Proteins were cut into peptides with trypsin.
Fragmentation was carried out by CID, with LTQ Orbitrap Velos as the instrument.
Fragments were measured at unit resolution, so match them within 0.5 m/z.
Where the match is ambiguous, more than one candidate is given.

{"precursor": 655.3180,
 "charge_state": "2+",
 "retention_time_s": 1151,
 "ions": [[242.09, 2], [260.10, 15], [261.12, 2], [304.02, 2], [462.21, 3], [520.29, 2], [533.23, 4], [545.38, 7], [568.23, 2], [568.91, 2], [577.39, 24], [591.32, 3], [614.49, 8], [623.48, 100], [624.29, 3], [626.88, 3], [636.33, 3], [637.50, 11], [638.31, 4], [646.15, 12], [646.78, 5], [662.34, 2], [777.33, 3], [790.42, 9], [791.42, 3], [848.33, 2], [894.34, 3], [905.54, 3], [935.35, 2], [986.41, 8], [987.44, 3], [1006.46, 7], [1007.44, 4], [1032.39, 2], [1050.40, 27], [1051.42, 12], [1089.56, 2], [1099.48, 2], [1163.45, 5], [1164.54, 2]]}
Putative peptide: GVM(+15.99)TDKEASDLK (0.99)
Modified residues: oxidation on M3
Molecular formula: C53H92N14O22S
Share of listed intensity explained: 48%
Cleavages seen: 11 of 11
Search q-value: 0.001
Neutral mass: 1308.621 Da
What each peak is:
* 242.09 = y2-H2O
* 260.10 = y2
* 304.02 = b3
* 462.21 = y4
* 520.29 = b5
* 533.23 = y5
* 568.23 = y10-H2O 2+
* 577.39 = y10 2+
* 626.88 = y11 2+
* 646.15 = precursor-H2O 2+
* 662.34 = y6
* 777.33 = b7
* 790.42 = y7
* 791.42 = y7 M+1
* 848.33 = b8
* 905.54 = y8
* 935.35 = b9
* 1006.46 = y9
* 1007.44 = y9 M+1
* 1032.39 = b10-H2O
* 1050.40 = b10
* 1051.42 = b10 M+1
* 1163.45 = b11
* 1164.54 = b11 M+1